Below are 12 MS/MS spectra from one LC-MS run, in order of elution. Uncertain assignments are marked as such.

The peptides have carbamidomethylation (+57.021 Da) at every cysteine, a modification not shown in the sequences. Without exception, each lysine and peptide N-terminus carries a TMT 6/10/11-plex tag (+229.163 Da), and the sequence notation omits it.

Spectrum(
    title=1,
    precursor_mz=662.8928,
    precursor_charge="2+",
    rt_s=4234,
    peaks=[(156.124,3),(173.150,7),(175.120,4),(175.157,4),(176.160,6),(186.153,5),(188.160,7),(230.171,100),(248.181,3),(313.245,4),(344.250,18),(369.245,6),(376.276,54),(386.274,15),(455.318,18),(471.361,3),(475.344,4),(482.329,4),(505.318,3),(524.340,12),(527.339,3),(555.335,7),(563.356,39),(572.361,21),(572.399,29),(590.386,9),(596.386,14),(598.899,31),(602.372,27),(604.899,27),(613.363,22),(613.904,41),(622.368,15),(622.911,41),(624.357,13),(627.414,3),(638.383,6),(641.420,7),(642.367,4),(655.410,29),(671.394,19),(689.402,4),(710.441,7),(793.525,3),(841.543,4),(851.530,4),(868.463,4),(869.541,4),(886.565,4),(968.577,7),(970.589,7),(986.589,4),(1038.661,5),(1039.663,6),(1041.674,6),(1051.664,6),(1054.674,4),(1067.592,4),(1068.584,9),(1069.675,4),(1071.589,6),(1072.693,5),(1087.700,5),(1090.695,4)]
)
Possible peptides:
#1 RLSS(ph)PVK, 0.85
#2 RLS(ph)SPVK, 0.15
Chemical formula: C50[13C]8H104N13[15N]2O17P | Theoretical neutral mass: 1323.7681 Da | Precursor mass error: +2.2 ppm | Matched intensity: 37% | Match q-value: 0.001 | Protein's organism: Mus musculus | Precursor neutral mass: 1323.771 Da
Fragment matches for the leading candidate: y1+ 376.276, y2+ 475.344, y3+ 572.399, b1+ 386.274, y4-H3PO4+ 641.420, y6-H3PO4+ 841.543, b2-NH3+ 482.329, b4-H3PO4+ 655.410, b6-H3PO4+ 851.530, a2+ 471.361, p-H3PO4++ 613.904, tag ion 230.171

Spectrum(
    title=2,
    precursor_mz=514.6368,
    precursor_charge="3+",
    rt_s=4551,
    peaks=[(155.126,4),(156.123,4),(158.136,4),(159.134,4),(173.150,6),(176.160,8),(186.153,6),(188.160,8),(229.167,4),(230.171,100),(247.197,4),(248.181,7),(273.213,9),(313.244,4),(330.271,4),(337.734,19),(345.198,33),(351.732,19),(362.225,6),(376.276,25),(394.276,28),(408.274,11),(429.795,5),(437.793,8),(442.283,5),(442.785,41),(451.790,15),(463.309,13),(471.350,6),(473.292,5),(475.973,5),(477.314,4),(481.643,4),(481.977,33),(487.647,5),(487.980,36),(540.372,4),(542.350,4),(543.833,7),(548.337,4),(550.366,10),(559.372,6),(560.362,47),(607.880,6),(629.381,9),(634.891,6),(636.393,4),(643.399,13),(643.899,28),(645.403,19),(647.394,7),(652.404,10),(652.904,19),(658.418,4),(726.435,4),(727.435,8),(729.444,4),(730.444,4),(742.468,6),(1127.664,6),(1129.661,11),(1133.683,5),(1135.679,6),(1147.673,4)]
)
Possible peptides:
#1 DKLS(ph)PSK, 0.99
Chemical formula: C57[13C]12H120N12[15N]3O21P | Theoretical neutral mass: 1540.8834 Da | Precursor mass error: +3.3 ppm | Matched intensity: 46% | Protein's organism: Mus musculus | Precursor neutral mass: 1540.889 Da
Fragment matches: y1+ 376.276, y2+ 463.309, y3+ 560.362, b1+ 345.198, b2++ 351.732, b3++ 408.274, y3-H2O+ 542.350, y4-H3PO4+ 629.381, y5-H3PO4+ 742.468, y6-H3PO4++ 550.366, b4-H3PO4++ 442.785, p-H3PO4+++ 481.977, tag ion 230.171

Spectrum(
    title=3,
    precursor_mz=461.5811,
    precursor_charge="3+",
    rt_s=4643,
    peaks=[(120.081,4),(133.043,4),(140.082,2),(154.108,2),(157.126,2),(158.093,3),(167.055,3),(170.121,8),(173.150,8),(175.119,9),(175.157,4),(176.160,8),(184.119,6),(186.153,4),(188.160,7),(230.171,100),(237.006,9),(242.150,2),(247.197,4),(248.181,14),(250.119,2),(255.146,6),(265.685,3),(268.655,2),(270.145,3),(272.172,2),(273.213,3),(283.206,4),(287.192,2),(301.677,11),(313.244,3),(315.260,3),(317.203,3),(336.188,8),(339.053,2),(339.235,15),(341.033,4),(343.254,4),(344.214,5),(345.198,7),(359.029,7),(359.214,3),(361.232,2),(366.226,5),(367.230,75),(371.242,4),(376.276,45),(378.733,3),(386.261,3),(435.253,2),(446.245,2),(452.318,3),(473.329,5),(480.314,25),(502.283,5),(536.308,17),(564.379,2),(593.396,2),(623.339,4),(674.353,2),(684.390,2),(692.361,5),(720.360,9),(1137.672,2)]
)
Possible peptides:
#1 HLIS(ph)SCK, 0.95
Chemical formula: C51[13C]8H102N13[15N]2O18PS | Theoretical neutral mass: 1381.7195 Da | Precursor mass error: +1.4 ppm | Matched intensity: 57% | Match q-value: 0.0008 | Protein's organism: Mus musculus | Precursor neutral mass: 1381.721 Da
Fragment matches: y1+ 376.276, y2+ 536.308, y2++ 268.655, y3+ 623.339, b1+ 367.230, b1++ 184.119, b2+ 480.314, b3+ 593.396, y4-H3PO4+ 692.361, a1+ 339.235, a2+ 452.318, imm C(cam) 133.043, tag ion 230.171

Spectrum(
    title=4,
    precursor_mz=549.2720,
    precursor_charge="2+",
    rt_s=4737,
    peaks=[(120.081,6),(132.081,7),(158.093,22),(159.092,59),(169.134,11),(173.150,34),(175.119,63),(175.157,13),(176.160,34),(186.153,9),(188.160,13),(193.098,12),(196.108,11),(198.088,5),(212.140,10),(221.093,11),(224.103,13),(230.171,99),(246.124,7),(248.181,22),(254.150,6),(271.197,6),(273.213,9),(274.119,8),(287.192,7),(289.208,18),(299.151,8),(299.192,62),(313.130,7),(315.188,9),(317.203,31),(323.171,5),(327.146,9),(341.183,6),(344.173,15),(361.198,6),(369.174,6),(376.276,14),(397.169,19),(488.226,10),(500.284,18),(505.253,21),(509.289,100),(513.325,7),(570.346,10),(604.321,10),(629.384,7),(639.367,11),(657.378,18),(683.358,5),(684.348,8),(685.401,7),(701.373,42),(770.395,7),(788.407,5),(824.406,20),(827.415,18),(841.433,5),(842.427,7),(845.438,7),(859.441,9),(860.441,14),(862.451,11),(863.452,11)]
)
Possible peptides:
#1 S(ph)PVGSWR, 0.99
Chemical formula: C43[13C]4H74N12[15N]O15P | Theoretical neutral mass: 1096.5269 Da | Precursor mass error: +2.3 ppm | Matched intensity: 39% | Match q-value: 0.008 | Protein's organism: Mus musculus | Precursor neutral mass: 1096.529 Da
Fragment matches: y1+ 175.119, y2+ 361.198, y4+ 505.253, y5+ 604.321, y6+ 701.373, b1+ 397.169, y1-NH3+ 158.093, y2-NH3+ 344.173, y4-NH3+ 488.226, y6-H2O+ 683.358, y6-NH3+ 684.348, b5-H3PO4+ 639.367, a1+ 369.174, p-H3PO4++ 500.284, internal PVG 254.150, internal PVGS 341.183, imm W 159.092, tag ion 230.171

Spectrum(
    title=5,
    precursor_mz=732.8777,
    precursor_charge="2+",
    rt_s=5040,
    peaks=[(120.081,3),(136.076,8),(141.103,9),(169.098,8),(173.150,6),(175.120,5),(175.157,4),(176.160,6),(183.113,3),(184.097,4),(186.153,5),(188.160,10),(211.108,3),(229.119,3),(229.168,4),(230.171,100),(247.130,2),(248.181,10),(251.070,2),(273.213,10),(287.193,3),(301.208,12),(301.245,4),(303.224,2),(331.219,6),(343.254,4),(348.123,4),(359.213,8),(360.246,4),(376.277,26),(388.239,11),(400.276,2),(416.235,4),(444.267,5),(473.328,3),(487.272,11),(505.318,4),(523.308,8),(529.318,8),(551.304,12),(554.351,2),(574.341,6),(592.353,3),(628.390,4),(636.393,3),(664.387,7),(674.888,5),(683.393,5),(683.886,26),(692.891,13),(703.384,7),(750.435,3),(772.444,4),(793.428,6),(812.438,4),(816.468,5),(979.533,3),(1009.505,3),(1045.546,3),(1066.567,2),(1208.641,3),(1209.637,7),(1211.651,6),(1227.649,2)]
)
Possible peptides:
#1 ASYLES(ph)EK, 0.99
Chemical formula: C56[13C]8H104N11[15N]2O23P | Theoretical neutral mass: 1463.7315 Da | Precursor mass error: +6.4 ppm | Matched intensity: 54% | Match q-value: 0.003 | Protein's organism: Mus musculus | Precursor neutral mass: 1463.741 Da
Fragment matches: y1+ 376.277, y2+ 505.318, b1+ 301.208, b2+ 388.239, b3+ 551.304, b4+ 664.387, b5+ 793.428, y3-H3PO4+ 574.341, y4-H3PO4+ 703.384, y5-H3PO4+ 816.468, y6-H3PO4+ 979.533, y7-H3PO4+ 1066.567, a1+ 273.213, a2+ 360.246, a3+ 523.308, a4+ 636.393, p-H3PO4++ 683.886, imm Y 136.076, tag ion 230.171

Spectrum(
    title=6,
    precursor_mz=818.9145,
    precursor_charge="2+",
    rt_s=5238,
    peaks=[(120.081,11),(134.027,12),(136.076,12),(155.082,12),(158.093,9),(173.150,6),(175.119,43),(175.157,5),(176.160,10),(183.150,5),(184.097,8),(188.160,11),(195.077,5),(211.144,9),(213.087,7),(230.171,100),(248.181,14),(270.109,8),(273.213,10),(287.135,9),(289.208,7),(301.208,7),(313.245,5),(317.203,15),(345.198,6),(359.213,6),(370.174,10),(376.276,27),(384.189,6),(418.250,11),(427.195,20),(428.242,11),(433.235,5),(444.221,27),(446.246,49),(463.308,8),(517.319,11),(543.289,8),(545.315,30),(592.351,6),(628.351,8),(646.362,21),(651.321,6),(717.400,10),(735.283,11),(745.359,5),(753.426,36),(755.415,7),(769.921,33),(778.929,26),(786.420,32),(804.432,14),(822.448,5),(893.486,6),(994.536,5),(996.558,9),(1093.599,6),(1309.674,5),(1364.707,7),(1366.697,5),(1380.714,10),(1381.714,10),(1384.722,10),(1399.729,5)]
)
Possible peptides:
#1 SEVTAS(ph)PLVGPDR, 0.99
Chemical formula: C64[13C]4H115N17[15N]O26P | Theoretical neutral mass: 1635.8072 Da | Precursor mass error: +4.4 ppm | Matched intensity: 63% | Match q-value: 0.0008 | Protein's organism: Mus musculus | Precursor neutral mass: 1635.814 Da
Fragment matches: y1+ 175.119, y4+ 444.221, y5+ 543.289, y7+ 753.426, b1+ 317.203, b2+ 446.246, b3+ 545.315, b4+ 646.362, b5+ 717.400, y1-NH3+ 158.093, y3-NH3+ 370.174, y4-NH3+ 427.195, y8-H3PO4+ 822.448, y9-H3PO4+ 893.486, y10-H3PO4+ 994.536, y11-H3PO4+ 1093.599, b4-H2O+ 628.351, b6-H3PO4+ 786.420, b8-H3PO4+ 996.558, a1+ 289.208, a2+ 418.250, a3+ 517.319, p-H3PO4++ 769.921, internal GP 155.082, internal PL-CO 183.150, internal PL 211.144, internal PD 213.087, internal GPD 270.109, tag ion 230.171

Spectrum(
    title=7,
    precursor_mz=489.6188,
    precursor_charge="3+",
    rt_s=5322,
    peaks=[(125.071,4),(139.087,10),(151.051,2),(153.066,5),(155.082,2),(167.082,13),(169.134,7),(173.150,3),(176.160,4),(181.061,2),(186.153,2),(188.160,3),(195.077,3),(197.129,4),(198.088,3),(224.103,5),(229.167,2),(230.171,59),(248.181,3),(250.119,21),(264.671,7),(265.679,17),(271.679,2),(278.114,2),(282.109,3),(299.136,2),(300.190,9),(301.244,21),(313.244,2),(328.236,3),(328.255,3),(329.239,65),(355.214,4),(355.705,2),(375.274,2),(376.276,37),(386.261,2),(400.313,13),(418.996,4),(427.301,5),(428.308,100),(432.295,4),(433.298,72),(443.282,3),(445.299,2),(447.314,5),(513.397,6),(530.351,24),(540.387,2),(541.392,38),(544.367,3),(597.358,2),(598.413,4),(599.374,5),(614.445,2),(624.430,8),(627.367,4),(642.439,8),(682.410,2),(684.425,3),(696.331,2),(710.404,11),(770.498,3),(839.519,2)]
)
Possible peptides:
#1 VVITQS(ph)PGK, 0.99
Chemical formula: C57[13C]8H114N13[15N]2O20P | Theoretical neutral mass: 1465.8311 Da | Precursor mass error: +2.3 ppm | Matched intensity: 73% | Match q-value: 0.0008 | Precursor neutral mass: 1465.835 Da
Fragment matches: y1+ 376.276, y2+ 433.298, y3+ 530.351, y3++ 265.679, b1+ 329.239, b2+ 428.308, b3+ 541.392, b4+ 642.439, b5+ 770.498, y4-H3PO4+ 599.374, y4-H3PO4++ 300.190, b4-H2O+ 624.430, b6-H3PO4+ 839.519, a1+ 301.244, a2+ 400.313, a3+ 513.397, a4+ 614.445, internal PG 155.082, tag ion 230.171

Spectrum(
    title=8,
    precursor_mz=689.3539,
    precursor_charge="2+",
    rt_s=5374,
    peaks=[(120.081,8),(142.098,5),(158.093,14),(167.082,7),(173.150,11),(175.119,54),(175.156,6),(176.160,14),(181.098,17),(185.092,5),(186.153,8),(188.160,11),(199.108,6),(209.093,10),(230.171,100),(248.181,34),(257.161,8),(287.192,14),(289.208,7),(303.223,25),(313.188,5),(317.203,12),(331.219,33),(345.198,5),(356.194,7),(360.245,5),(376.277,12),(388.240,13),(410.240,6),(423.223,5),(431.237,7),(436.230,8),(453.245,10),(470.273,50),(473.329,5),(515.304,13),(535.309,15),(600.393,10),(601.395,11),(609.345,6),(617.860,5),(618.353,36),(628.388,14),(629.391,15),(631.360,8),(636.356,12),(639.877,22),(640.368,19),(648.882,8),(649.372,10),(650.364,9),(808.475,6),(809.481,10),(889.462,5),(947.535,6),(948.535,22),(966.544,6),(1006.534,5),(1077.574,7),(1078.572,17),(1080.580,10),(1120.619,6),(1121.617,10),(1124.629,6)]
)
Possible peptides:
#1 SAFTTS(ph)TVVR, 0.55
#2 SAFTTST(ph)VVR, 0.20
#3 SAFTT(ph)STVVR, 0.15
#4 SAFT(ph)TSTVVR, 0.05
Protein's organism: Mus musculus | Precursor neutral mass: 1376.693 Da
Fragment matches for the leading candidate: y1+ 175.119, b1+ 317.203, b2+ 388.240, b3+ 535.309, b4+ 636.356, y1-NH3+ 158.093, y2-NH3+ 257.161, b8-H3PO4+ 1006.534, a1+ 289.208, a2+ 360.245, p-H3PO4++ 640.368, imm F 120.081, tag ion 230.171

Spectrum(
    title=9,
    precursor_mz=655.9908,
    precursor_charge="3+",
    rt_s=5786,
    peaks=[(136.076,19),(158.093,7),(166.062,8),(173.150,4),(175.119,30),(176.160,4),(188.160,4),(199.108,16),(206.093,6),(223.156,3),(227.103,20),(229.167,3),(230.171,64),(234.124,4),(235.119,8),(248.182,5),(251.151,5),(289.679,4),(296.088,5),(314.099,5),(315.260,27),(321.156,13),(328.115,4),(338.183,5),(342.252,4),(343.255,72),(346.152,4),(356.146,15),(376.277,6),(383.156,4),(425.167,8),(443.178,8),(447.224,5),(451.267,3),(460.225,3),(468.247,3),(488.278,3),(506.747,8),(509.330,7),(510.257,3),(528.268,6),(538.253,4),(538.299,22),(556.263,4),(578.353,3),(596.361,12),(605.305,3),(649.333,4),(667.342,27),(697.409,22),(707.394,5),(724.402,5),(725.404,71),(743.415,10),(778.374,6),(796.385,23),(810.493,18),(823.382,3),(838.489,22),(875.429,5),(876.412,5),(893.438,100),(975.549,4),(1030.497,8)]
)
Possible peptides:
#1 LPS(ph)SEIHPEESLYR, 0.60
#2 LPSS(ph)EIHPEESLYR, 0.35
Protein's organism: Mus musculus | Precursor neutral mass: 1964.951 Da
Fragment matches for the leading candidate: y1+ 175.119, y2+ 338.183, y3+ 451.267, y4+ 538.299, y5+ 667.342, y6+ 796.385, y7+ 893.438, y7++ 447.224, y8+ 1030.497, b1+ 343.255, b5+ 823.382, y1-NH3+ 158.093, y2-NH3+ 321.156, y5-H2O+ 649.333, y6-H2O+ 778.374, y7-H2O+ 875.429, y7-NH3+ 876.412, y8-H2O++ 506.747, b3-H3PO4+ 509.330, b4-H3PO4+ 596.361, b5-H3PO4+ 725.404, b6-H3PO4+ 838.489, b7-H3PO4+ 975.549, b7-H3PO4++ 488.278, a1+ 315.260, internal PE-CO 199.108, internal IH-CO 223.156, internal PE 227.103, internal HP 235.119, internal IH 251.151, internal PEE 356.146, internal PEES 443.178, internal PEESL 556.263, imm Y 136.076, tag ion 230.171

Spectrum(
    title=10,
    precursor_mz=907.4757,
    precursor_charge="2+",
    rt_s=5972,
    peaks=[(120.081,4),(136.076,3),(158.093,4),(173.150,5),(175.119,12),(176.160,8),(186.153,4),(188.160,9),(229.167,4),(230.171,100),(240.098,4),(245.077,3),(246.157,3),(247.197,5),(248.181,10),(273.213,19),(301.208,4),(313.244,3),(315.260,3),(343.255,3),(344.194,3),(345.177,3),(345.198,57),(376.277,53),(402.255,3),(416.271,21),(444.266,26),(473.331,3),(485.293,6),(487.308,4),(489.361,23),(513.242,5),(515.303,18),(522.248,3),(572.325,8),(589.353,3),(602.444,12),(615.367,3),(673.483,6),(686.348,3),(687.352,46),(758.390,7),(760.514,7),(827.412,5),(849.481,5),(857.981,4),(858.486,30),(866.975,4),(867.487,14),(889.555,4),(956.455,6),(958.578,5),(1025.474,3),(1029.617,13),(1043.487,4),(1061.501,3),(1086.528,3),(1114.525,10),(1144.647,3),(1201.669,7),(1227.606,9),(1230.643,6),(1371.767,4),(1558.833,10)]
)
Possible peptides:
#1 DVAGDAS(ph)ESALLK, 0.99
Chemical formula: C69[13C]8H131N16[15N]2O29P | Theoretical neutral mass: 1812.9276 Da | Precursor mass error: +5.1 ppm | Matched intensity: 71% | Protein's organism: Mus musculus | Precursor neutral mass: 1812.937 Da
Fragment matches: y1+ 376.277, y2+ 489.361, y3+ 602.444, y4+ 673.483, y5+ 760.514, y6+ 889.555, b1+ 345.198, b2+ 444.266, b3+ 515.303, b4+ 572.325, b5+ 687.352, b6+ 758.390, y7-H3PO4+ 958.578, y8-H3PO4+ 1029.617, y9-H3PO4+ 1144.647, y10-H3PO4+ 1201.669, y12-H3PO4+ 1371.767, b7-H3PO4+ 827.412, b8-H3PO4+ 956.455, b9-H3PO4+ 1043.487, b10-H3PO4+ 1114.525, b11-H3PO4+ 1227.606, a2+ 416.271, a3+ 487.308, p-H3PO4++ 858.486, tag ion 230.171

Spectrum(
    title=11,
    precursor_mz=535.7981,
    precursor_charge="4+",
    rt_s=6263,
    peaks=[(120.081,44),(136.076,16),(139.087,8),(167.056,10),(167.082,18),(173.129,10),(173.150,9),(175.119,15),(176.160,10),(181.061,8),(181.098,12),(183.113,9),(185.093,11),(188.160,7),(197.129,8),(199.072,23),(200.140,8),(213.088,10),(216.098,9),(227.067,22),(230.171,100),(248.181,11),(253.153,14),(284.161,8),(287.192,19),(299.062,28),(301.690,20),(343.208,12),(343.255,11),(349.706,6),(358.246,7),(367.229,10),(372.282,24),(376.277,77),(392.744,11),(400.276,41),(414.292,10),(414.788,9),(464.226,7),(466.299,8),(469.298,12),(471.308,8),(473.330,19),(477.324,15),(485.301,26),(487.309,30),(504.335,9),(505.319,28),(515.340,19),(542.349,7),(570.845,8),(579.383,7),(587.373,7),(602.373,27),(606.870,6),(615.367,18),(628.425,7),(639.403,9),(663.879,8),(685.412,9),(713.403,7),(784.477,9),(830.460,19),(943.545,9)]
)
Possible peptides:
#1 GISQTNLITTVT(ph)PEK, 0.99
Chemical formula: C85[13C]8H161N20[15N]2O32P | Theoretical neutral mass: 2139.1594 Da | Precursor mass error: +1.8 ppm | Matched intensity: 47% | Precursor neutral mass: 2139.163 Da
Fragment matches: y1+ 376.277, y2+ 505.319, y3+ 602.373, y3++ 301.690, b1+ 287.192, b2+ 400.276, b3+ 487.309, b4+ 615.367, b6+ 830.460, b7+ 943.545, y4-H3PO4+ 685.412, y4-H3PO4++ 343.208, y5-H3PO4+ 784.477, y5-H3PO4++ 392.744, y9-H3PO4++ 606.870, b3-H2O+ 469.298, a2+ 372.282, a4+ 587.373, tag ion 230.171

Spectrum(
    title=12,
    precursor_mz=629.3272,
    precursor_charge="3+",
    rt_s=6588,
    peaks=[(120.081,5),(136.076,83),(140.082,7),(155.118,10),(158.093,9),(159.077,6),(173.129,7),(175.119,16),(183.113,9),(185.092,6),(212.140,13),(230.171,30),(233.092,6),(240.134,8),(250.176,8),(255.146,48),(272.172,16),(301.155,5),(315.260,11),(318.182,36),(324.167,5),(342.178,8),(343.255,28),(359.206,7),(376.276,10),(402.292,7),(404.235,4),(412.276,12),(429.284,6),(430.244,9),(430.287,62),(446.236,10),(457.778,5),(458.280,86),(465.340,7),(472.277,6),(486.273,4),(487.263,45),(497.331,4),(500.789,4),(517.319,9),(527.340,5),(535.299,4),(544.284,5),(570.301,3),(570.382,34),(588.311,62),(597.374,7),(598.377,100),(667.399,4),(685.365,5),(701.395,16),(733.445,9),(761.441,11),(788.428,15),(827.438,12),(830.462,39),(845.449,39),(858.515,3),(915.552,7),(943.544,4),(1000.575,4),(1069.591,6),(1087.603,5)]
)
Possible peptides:
#1 LSPAYS(ph)LGSLTGASPR, 0.99
Chemical formula: C77[13C]4H134N20[15N]O28P | Theoretical neutral mass: 1884.9549 Da | Precursor mass error: +2.6 ppm | Matched intensity: 71% | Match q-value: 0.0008 | Protein's organism: Mus musculus | Precursor neutral mass: 1884.960 Da
Fragment matches: y1+ 175.119, y2+ 272.172, y3+ 359.206, y4+ 430.244, y5+ 487.263, y6+ 588.311, y7+ 701.395, y8+ 788.428, y9+ 845.449, b1+ 343.255, b2+ 430.287, b3+ 527.340, b4+ 598.377, b5+ 761.441, y1-NH3+ 158.093, y2-NH3+ 255.146, y3-NH3+ 342.178, y6-H2O+ 570.301, y9-H2O+ 827.438, b2-H2O+ 412.276, b6-H3PO4+ 830.462, b7-H3PO4+ 943.544, b8-H3PO4+ 1000.575, b9-H3PO4+ 1087.603, a1+ 315.260, a2+ 402.292, a4+ 570.382, a5+ 733.445, internal TG 159.077, internal SP 185.092, imm Y 136.076, tag ion 230.171

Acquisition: The biological material was derived from Mus musculus. Sample details: material: cultured cortical neurons; time: 14-15 days in vitro; medium: Basal Medium Eagle with B-27, FBS, glucose, L-glutamine; extract: phosphopeptide enrichment; mixed conditions: control vector (channels 126-128C) and Slk knockdown shRNA (channels 129N-131). The peptides result from digestion with trypsin. Instrument and fragmentation method: Q Exactive, HCD.